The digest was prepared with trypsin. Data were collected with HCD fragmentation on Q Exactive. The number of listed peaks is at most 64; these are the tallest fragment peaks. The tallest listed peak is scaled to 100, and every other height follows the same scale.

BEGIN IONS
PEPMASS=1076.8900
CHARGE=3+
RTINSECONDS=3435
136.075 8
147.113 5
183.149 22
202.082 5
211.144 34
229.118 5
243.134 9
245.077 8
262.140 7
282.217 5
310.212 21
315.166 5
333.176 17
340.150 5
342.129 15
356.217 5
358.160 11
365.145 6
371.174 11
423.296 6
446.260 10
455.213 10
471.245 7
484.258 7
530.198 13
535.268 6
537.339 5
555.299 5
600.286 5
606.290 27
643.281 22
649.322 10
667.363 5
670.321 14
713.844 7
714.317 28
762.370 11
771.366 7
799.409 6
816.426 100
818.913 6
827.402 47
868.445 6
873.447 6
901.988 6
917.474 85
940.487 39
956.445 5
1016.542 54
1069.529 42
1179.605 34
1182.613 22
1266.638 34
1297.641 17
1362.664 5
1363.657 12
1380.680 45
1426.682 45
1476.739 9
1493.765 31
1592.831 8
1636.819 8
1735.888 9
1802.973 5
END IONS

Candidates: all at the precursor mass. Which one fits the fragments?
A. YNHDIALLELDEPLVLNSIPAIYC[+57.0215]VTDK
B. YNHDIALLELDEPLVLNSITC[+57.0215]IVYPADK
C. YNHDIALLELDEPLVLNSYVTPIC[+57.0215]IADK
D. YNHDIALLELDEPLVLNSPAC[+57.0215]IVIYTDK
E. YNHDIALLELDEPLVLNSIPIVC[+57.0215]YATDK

C, i.e. YNHDIALLELDEPLVLNSYVTPIC[+57.0215]IADK. Number of matched b and y ions: 26 for A, 27 for B, 32 for C, 26 for D and 26 for E.

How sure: 99%
Ions assigned:
y1	147.11
y2	262.14
y3	333.18
y4	446.26
y5	606.29
y7	816.43
y8	917.47
y9	1016.54
y10	1179.61
y11	1266.64
y12	1380.68
y13	1493.77
y14	1592.83
y16	1802.97
y16++	901.99
b4	530.20
b5	643.28
b6	714.32
b7	827.40
b8	940.49
b9	1069.53
b9++	535.27
b10	1182.61
b11	1297.64
b11++	649.32
b12	1426.68
b12++	713.84
b13++	762.37
b14	1636.82
b14++	818.91
b15	1735.89
b15++	868.45
y3-H2O	315.17
y12-H2O	1362.66
y12-NH3	1363.66
y13-NH3	1476.74
a7	799.41
int PL-CO	183.15
int NS	202.08
int PL	211.14
int DI	229.12
int LE	243.13
int DE	245.08
int PLV	310.21
int ELD-H2O	340.15
int DEP	342.13
int LLE	356.22
int ELD	358.16
int NSY	365.15
int PIC[+57.0215]	371.17
int PLVL	423.30
int LDEP	455.21
int LELD	471.25
int PIC[+57.0215]I	484.26
int PLVLN	537.34
int PIC[+57.0215]IA	555.30
int PIC[+57.0215]IAD	670.32
immonium Y	136.08